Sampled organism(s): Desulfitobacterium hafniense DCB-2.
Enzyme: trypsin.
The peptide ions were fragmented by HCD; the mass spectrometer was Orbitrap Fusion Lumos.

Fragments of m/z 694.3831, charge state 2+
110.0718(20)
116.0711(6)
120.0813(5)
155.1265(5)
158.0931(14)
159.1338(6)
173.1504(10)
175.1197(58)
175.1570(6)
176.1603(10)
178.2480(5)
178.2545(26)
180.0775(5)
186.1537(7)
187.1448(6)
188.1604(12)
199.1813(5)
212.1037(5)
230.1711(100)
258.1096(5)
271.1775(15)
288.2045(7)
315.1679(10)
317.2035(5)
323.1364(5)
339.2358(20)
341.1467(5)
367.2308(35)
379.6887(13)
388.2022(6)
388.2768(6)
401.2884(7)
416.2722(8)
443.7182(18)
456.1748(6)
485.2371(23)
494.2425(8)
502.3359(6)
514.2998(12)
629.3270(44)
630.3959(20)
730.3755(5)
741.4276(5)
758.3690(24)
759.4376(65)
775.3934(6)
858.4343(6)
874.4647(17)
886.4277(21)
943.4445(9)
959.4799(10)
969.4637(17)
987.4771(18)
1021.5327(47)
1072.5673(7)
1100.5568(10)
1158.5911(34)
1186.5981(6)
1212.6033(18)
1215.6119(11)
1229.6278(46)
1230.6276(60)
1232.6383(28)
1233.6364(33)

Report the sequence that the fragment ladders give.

In neutral form, the 2+ precursor at m/z 694.3831 has a mass of 1386.752 Da.

From a start of water plus a proton (19.018), the y ions read from the C-terminal end:
y1 175.1197: +156.1019 = R
y2 288.2045: +113.0848 = L/I
y3 401.2884: +113.0839 = L/I
y4 502.3359: +101.0475 = T
y5 630.3959: +128.0600 = Q
y6 759.4376: +129.0417 = E
y7 874.4647: +115.0271 = D
y8 1021.5327: +147.0680 = F
Last y ion to whole peptide (MH+): 366.23 = H with the terminal +229.16

b series, N-terminal residue first, counted from a proton (1.007):
b1 367.2308: +366.2235 = H with the terminal +229.16
b2 514.2998: +147.0690 = F
b3 629.3270: +115.0272 = D
b4 758.3690: +129.0420 = E
b5 886.4277: +128.0587 = Q
b6 987.4771: +101.0494 = T
b7 1100.5568: +113.0797 = L/I
Gap from the last b ion to MH+ - H2O: 269.19 = a gap that fits L/I + R (order open)

The peptide assignment is [+229.1629]-HFDEQTLLR, for which the calculated mass is 1386.746 Da. These steps cannot tell L from I.

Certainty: firm
Annotated peaks: 110.0718 is imm. H | 120.0813 is imm. F | 158.0931 is y1-NH3 | 175.1197 is y1 | 230.1711 is tag ion | 258.1096 is internal EQ | 271.1775 is y2-NH3 | 288.2045 is y2 | 339.2358 is a1 | 367.2308 is b1 | 379.6887 is b4(2+) | 401.2884 is y3 | 443.7182 is b5(2+) | 485.2371 is b6-H2O(2+) | 494.2425 is b6(2+) | 502.3359 is y4 | 514.2998 is b2 | 629.3270 is b3 | 630.3959 is y5 | 730.3755 is a4 | 741.4276 is y6-H2O | 758.3690 is b4 | 759.4376 is y6 | 858.4343 is a5 | 874.4647 is y7 | 886.4277 is b5 | 959.4799 is a6 | 969.4637 is b6-H2O | 987.4771 is b6 | 1021.5327 is y8 | 1072.5673 is a7 | 1100.5568 is b7